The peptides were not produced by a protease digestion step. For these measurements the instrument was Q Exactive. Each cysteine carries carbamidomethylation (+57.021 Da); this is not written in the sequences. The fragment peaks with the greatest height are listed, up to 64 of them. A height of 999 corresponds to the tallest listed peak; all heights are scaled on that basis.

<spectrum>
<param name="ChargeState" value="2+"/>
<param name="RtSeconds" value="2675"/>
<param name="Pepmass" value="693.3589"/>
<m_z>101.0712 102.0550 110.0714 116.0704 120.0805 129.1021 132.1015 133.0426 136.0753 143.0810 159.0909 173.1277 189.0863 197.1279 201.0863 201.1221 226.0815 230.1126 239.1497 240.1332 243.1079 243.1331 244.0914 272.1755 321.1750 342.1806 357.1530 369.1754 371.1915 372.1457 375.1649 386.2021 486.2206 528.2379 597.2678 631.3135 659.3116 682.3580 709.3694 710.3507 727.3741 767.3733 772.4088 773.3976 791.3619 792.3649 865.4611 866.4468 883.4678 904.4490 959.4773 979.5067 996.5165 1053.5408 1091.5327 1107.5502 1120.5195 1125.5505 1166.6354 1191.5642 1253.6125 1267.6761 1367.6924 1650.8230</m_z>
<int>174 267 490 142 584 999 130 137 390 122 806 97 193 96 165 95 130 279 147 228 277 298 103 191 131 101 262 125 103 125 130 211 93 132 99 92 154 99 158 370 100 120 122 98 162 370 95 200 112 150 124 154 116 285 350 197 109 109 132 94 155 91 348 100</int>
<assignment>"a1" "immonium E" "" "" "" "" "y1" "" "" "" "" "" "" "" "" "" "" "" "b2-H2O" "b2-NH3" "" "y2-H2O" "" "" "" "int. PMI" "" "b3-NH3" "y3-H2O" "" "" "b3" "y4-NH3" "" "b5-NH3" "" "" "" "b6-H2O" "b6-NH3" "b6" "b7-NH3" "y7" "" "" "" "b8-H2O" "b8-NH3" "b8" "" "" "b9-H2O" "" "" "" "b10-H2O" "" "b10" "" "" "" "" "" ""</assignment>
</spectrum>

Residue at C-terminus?
That is leucine or isoleucine (L/I).

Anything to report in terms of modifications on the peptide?
Modifications to report: none.

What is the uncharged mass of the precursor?
With 1.00728 as the proton mass, (m/z − 1.00728) × 2 = 1384.703 Da.

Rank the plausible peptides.
QKEPMIGVNQEL [confident, 99%]

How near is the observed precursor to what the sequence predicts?
Error in ppm: +0.9 (calculated m/z 693.3583).

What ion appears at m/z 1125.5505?
Peak at m/z 1125.5505, assigned b10: the first 10 residues (QKEPMIGVNQ), charge 1+.

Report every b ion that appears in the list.
b3, b6, b8 and b10.